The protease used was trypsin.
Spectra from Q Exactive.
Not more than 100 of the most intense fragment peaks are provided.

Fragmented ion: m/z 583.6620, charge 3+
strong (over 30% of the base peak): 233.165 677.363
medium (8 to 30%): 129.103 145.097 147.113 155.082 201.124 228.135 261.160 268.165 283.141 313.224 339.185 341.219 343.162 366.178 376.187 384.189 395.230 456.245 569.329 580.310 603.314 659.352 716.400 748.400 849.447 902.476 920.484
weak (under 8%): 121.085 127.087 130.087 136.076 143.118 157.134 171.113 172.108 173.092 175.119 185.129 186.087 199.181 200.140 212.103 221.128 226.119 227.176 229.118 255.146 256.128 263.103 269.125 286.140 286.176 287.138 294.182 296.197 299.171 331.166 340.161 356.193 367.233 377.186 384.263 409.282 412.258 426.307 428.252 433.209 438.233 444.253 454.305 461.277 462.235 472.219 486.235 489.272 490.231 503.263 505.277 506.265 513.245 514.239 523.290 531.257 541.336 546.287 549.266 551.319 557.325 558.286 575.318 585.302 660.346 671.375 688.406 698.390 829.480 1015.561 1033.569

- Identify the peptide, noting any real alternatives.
  1) LFDIGGILATAPGQTFK, probability 99%

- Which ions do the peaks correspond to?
  147.113: y1
294.182: y2
395.230: y3
523.290: y4
580.310: y5
677.363: y6
339.185: y6++
748.400: y7
849.447: y8
920.484: y9
1033.569: y10
261.160: b2
376.187: b3
489.272: b4
603.314: b6
716.400: b7
829.480: b8
129.103: y1-H2O
130.087: y1-NH3
505.277: y4-H2O
506.265: y4-NH3
659.352: y6-H2O
902.476: y9-H2O
1015.561: y10-H2O
585.302: b6-H2O
698.390: b7-H2O
233.165: a2
461.277: a4
575.318: a6
688.406: a7
127.087: int(PG-CO)
143.118: int(IG-CO)
145.097: int(AT-CO)
155.082: int(PG)
157.134: int(LA-CO)
171.113: int(IG)
173.092: int(AT)
185.129: int(LA)
186.087: int(GQ)
199.181: int(IL-CO)
201.124: int(DI-CO)
226.119: int(APG)
227.176: int(IL)
228.135: int(IGG)
229.118: int(DI)
263.103: int(FD)
268.165: int(LAT-H2O)
269.125: int(GQT-H2O)
283.141: int(PGQ)
286.140: int(DIG)
286.176: int(LAT)
287.138: int(GQT)
341.219: int(IGGI)
343.162: int(DIGG)
377.186: int(QTF)
384.189: int(PGQT)
433.209: int(FDIG)
531.257: int(PGQTF)